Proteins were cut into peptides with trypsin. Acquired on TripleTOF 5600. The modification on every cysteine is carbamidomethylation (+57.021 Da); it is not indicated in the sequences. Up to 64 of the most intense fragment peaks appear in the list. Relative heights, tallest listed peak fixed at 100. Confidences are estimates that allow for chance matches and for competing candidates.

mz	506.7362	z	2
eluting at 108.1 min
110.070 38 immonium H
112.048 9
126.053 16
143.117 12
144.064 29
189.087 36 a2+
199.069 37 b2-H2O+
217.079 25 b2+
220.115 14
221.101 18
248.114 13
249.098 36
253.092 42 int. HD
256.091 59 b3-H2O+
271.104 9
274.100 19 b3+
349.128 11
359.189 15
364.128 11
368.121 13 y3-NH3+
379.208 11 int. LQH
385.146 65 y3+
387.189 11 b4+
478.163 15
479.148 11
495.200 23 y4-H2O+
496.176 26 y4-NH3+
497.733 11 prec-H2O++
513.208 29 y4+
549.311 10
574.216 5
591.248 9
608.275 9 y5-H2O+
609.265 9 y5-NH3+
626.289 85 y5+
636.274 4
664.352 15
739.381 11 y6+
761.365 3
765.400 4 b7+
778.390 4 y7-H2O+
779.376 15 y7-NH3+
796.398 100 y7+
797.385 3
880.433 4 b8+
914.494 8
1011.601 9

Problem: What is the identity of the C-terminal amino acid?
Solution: That is asparagine (N).

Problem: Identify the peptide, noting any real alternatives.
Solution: DTGLLQHDN
Match confidence: 0.99

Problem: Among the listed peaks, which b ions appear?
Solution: b2, b3, b4, b7 and b8.

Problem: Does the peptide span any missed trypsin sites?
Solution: None present.

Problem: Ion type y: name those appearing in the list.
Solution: y3, y4, y5, y6 and y7.

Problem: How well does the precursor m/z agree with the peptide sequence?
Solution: A theoretical m/z of 506.7383 puts the error at -4.2 ppm.